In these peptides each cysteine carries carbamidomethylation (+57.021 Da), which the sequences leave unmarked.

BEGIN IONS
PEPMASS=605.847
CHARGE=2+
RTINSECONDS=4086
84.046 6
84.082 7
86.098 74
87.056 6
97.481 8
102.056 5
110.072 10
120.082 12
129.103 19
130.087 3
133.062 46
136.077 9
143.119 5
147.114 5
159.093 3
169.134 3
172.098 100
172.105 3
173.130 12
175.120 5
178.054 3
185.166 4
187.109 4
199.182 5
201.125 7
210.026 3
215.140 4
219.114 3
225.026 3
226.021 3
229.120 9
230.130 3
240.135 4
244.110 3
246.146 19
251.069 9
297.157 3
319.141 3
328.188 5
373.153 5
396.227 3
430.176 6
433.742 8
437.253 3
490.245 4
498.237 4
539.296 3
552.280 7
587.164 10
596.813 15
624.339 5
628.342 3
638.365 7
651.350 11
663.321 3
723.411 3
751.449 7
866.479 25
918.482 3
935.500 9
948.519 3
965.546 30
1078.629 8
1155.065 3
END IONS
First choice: KNPQAVLDVLN
Confidence: confident
Other possibilities: none
PTMs: none; Formula: C53H91N15O17; Cleavage: one end was not made by the enzyme; Order taken from the database: K1-A5
Assignments:
Q-NH3 immonium	84.046
K-NH3 immonium	84.082
L/I immonium	86.098
N immonium	87.056
y1+	133.062
y2-NH3+	229.120
y2+	246.146
internal-PQA	297.157
y3-NH3+	328.188
internal-PQAV	396.227
b8++	433.742
b5+	539.296
internal-PQAVLD	624.339
b6+	638.365
b7+	751.449
b8+	866.479
b9-NH3+	948.519
b9+	965.546
b10+	1078.629

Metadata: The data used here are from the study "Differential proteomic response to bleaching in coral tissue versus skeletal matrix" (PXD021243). Experimental condition: organism: Montipora capitata; material: skeletal matrix; treatment: non-bleached. Proteins were digested with trypsin. MS/MS on Q Exactive, fragmentation by HCD.